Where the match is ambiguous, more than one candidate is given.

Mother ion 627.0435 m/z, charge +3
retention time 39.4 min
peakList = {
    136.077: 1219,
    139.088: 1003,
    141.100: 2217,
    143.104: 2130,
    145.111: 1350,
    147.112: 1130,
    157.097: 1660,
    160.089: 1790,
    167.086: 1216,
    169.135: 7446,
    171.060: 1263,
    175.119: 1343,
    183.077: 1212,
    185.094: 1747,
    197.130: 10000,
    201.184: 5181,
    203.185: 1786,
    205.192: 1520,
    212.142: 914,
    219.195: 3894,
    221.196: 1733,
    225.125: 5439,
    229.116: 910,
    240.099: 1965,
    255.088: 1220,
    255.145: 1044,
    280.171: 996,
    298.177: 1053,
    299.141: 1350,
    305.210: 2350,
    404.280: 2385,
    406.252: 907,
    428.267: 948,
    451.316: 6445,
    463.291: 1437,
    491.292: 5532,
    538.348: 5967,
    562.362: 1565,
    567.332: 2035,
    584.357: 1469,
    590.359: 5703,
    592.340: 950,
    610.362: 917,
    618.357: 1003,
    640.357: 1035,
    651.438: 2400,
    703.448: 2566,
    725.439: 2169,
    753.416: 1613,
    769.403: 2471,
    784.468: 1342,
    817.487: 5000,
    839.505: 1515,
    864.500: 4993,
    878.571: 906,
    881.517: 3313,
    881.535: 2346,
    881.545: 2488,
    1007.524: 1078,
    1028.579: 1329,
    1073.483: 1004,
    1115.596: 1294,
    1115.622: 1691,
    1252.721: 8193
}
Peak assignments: 451.32 [y1+ +K[+304.2054]], 538.35 [y2+ +S], 651.44 [y3+ +I], 878.57 [y6+ +GGL], 491.29 [b1+ +[+304.2054]-W], 590.36 [b2+ +V], 703.45 [b3+ +I], 817.49 [b4+ +N], 1115.62 [b8+], 463.29 [a1+], 562.36 [a2+]
Rank 1: [+304.2054]-WVINPSGGLISK[+304.2054] (confidence 0.99)
Modified residues: an iTRAQ 8-plex tag on the N-terminus and an iTRAQ 8-plex tag on K12; Precursor mass error: -5.4 ppm; Explained intensity: 25%; Protein match: Sterol carrier protein 2 (Scp2, P32020); Neutral mass: 1878.109 Da

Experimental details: Organism(s): Mus musculus. Proteolysis: trypsin. Source instrument: TripleTOF 5600.